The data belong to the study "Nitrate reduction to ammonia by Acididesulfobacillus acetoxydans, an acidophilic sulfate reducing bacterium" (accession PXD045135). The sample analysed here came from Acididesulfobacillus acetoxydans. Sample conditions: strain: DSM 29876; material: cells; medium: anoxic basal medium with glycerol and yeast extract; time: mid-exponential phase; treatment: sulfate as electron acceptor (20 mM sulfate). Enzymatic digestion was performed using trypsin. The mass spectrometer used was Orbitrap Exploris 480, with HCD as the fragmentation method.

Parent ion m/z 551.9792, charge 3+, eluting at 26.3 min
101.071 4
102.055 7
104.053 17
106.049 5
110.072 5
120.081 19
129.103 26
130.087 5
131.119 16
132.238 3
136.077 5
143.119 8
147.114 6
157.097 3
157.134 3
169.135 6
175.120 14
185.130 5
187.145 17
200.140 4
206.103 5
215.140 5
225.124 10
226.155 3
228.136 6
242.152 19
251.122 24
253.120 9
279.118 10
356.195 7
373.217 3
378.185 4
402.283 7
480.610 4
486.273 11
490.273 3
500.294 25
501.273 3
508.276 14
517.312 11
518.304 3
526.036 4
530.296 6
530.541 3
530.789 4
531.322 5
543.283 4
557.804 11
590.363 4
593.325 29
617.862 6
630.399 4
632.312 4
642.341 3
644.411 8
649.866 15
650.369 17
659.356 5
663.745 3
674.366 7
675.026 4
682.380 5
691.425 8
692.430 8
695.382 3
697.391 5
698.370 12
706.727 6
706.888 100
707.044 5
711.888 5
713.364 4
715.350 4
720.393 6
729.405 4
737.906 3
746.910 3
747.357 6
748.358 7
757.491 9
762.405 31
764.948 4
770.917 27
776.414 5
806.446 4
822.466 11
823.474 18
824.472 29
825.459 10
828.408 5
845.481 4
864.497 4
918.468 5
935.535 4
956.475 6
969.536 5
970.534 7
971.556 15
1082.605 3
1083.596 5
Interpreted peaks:
mz,ion
101.071,imm. Q
102.055,imm. E
175.120,y1
225.124,b2-NH3
242.152,b2
356.195,b3
500.294,y8^2+
557.804,y9^2+
593.325,y10^2+
649.866,y11^2+
650.369,y11^2+ 13C
659.356,y5
698.370,y12-NH3^2+
706.888,y12^2+
762.405,y13-NH3^2+
770.917,y13^2+
Potential peptides:
1. IQNLADALREQVQR, 0.99
Mass error: +12.1 ppm
Share of listed intensity explained: 36%
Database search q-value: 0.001
Taxon: Acididesulfobacillus acetoxydans
Precursor neutral mass: 1652.916 Da
Order not shown by the fragments: A7-R9, E10-Q13